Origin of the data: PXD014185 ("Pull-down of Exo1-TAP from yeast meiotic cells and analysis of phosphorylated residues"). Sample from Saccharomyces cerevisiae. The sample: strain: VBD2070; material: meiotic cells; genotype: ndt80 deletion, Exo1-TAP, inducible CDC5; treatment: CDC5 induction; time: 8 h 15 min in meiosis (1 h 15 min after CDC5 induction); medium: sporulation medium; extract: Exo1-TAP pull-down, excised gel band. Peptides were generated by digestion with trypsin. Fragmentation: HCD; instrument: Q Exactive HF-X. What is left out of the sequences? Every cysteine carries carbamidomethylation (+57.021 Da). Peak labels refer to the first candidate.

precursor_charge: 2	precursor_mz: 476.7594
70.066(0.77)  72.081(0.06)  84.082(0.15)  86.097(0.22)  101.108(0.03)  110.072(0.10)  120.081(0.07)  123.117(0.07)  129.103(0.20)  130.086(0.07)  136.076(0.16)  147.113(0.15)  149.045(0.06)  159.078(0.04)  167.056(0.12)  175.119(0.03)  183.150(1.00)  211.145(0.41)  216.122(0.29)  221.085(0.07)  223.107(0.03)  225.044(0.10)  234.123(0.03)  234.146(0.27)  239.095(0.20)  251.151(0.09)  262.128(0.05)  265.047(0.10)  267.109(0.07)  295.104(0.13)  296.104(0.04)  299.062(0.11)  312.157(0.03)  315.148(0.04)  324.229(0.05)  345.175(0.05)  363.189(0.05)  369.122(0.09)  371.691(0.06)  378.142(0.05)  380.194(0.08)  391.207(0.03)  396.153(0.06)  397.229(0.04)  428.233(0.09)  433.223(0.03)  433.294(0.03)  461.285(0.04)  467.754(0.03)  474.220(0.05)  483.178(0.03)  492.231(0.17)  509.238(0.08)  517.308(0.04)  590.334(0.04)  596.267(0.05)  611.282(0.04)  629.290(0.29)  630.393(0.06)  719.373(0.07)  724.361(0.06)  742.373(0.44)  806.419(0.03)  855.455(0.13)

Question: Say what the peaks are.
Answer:
- 147.113: y1+ +K
- 234.146: y2+ +S
- 363.189: y3+ +E
- 492.231: y4+ +E
- 629.290: y5+ +H
- 315.148: y5++
- 742.373: y6+ +L
- 371.691: y6++
- 855.455: y7+ +I
- 428.233: y7++
- 211.145: b2+ +PI
- 324.229: b3+ +L
- 461.285: b4+ +H
- 590.334: b5+ +E
- 719.373: b6+ +E
- 129.103: y1-H2O+
- 130.086: y1-NH3+
- 345.175: y3-H2O+
- 474.220: y4-H2O+
- 611.282: y5-H2O+
- 724.361: y6-H2O+
- 183.150: a2+
- 433.294: a4+
- 467.754: parent-H2O++
- 251.151: internal-LH
- 267.109: internal-HE
- 378.142: internal-HEE-H2O
- 380.194: internal-LHE
- 396.153: internal-HEE
- 509.238: internal-LHEE
- 70.066: imm P
- 84.082: imm K-NH3
- 86.097: imm L/I
- 101.108: imm K
- 110.072: imm H

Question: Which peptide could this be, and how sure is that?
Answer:
  PILHEESK (99%)

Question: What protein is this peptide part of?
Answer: Exodeoxyribonuclease 1 (EXO1, P39875), residues 665 to 672.